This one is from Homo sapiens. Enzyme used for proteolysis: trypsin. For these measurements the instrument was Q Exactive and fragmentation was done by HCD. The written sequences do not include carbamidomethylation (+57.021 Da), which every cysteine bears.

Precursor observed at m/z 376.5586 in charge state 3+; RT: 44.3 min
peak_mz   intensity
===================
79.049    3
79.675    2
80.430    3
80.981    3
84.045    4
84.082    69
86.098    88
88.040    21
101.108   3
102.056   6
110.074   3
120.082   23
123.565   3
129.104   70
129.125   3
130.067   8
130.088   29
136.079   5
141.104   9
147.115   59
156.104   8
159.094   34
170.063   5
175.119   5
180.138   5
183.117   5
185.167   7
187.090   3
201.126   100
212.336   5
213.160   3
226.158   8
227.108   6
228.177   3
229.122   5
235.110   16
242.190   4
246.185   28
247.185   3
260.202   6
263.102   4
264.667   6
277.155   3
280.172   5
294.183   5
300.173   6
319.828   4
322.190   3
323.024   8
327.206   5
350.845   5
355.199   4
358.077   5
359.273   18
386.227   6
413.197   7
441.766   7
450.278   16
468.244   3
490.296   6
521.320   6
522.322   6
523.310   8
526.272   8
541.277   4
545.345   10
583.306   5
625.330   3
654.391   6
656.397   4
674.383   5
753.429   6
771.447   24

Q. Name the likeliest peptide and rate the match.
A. DIKPEWLVK, almost certain

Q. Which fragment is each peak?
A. 201.13 is a2, 86.10 is imm L/I, 129.10 is y1-H2O, 84.08 is imm K-NH3, 147.12 is y1, 159.09 is imm W, 130.09 is y1-NH3, 246.19 is y2, 771.45 is y6, 88.04 is a1, 359.27 is y3, 450.28 is y7^2, 545.35 is y4, 226.16 is KP internal, 526.27 is PEWL internal, 185.17 is LV-CO internal, 441.77 is y7-NH3^2, 264.67 is y4-NH3^2, 386.23 is y6^2, 300.17 is WL internal, 753.43 is y6-H2O, 102.06 is imm E, 583.31 is b5, 229.12 is b2, 180.14 is y3^2, 674.38 is y5, 355.20 is KPE internal, 84.05 is imm E-H2O, 242.19 is IK internal, 213.16 is LV internal, 101.11 is imm K

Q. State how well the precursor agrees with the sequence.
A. The theoretical value, m/z 376.5535, yields a relative error of +13.6 ppm.

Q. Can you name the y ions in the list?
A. y1, y2, y3, y4, y5, y6 and y7.

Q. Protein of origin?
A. ATP-dependent RNA helicase DHX15 (DHX15, O43143), residues 752 to 760.